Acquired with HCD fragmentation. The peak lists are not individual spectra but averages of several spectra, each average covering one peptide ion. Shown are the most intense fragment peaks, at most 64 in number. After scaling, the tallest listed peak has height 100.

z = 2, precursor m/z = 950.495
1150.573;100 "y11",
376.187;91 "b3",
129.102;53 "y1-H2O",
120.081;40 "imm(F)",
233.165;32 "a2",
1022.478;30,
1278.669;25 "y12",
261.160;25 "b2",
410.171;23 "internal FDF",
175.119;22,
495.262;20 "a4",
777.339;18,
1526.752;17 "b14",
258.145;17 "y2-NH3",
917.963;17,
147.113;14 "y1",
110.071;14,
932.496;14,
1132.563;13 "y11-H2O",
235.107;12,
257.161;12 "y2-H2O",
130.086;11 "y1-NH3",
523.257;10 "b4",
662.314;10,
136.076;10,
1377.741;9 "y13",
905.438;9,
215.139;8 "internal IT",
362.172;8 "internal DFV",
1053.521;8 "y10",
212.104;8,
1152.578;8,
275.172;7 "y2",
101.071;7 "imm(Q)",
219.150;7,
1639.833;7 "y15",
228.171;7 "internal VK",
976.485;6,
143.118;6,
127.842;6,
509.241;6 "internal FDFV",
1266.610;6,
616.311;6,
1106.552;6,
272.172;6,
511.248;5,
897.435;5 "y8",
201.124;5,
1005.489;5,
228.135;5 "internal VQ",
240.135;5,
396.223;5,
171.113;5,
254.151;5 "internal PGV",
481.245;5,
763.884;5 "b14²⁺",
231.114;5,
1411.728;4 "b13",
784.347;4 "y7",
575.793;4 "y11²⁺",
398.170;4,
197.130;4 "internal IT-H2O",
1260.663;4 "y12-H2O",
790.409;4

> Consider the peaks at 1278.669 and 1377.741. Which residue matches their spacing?
Spacing 99.072 -> valine (V), residue mass 99.068.

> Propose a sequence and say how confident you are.
  IFDFVKPGVITGDDVQK plus a sodium ion in place of a proton (+21.982 Da), site not determined - near certain, 99%

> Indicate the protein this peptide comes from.
Fructose-bisphosphate aldolase class 2 (fbaA, P0AB71), residues 4 to 20.